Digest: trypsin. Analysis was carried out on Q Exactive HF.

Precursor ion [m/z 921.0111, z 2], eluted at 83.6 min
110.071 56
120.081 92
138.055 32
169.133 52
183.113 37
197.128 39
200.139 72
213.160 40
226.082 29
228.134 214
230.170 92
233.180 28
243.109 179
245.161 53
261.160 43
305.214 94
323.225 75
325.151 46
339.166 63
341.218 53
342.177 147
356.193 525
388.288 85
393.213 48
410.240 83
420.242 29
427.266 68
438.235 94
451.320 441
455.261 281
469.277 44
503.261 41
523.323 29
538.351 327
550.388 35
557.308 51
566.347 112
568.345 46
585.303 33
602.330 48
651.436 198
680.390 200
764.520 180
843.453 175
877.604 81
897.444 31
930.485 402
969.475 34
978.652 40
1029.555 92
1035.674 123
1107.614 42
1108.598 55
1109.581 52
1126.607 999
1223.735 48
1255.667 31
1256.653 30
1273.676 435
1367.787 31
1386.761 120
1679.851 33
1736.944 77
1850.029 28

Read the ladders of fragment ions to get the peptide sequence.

The precursor has m/z 921.0111 and charge 2+, which gives a neutral mass of 1840.008 Da.

y series, C-terminal end first, starting from the mass of water plus a proton (19.018):
y1 451.320: +432.302 = K(+304.21)
y2 566.347: +115.027 = D
y3 680.390: +114.043 = N
y4 843.453: +163.063 = Y
y5 930.485: +87.032 = S
y6 1029.555: +99.070 = V
y7 1126.607: +97.052 = P
y8 1273.676: +147.069 = F
y9 1386.761: +113.085 = L/I
Step from the last y ion to MH+: 454.25 = residues not identified by this step

b series | from N-terminus | start H+ (1.007):
b2 228.134: +227.127 = a gap consistent with A + R, or L/I + N, or Q + V
b3 356.193: +128.059 = Q
b4 455.261: +99.068 = V
b5 568.345: +113.084 = L/I

What the steps support is [227.127]QVLFPVSYNDK(+304.21); they leave the rest open. Each L may be isoleucine.

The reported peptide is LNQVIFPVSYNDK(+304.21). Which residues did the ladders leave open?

227.127 Da is LN, whose residues add up to 227.127.
Its calculated mass is 1840.006 Da, and the precursor gives 1840.008.

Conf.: confident, 99%
Peak assignments: 120.081: Imm-F, 169.133: internal-PV-CO, 197.128: internal-PV, 200.139: a2, 213.160: internal-VI, 228.134: b2, 243.109: internal-NQ, 261.160: internal-IF, 305.214: intact tag, 339.166: b3-NH3, 341.218: internal-QVI, 342.177: internal-NQV, 356.193: b3, 427.266: a4, 438.235: b4-NH3, 451.320: y1, 455.261: b4, 566.347: y2, 568.345: b5, 680.390: y3, 843.453: y4, 930.485: y5, 1029.555: y6, 1108.598: y7-H2O, 1109.581: y7-NH3, 1126.607: y7, 1255.667: y8-H2O, 1256.653: y8-NH3, 1273.676: y8, 1386.761: y9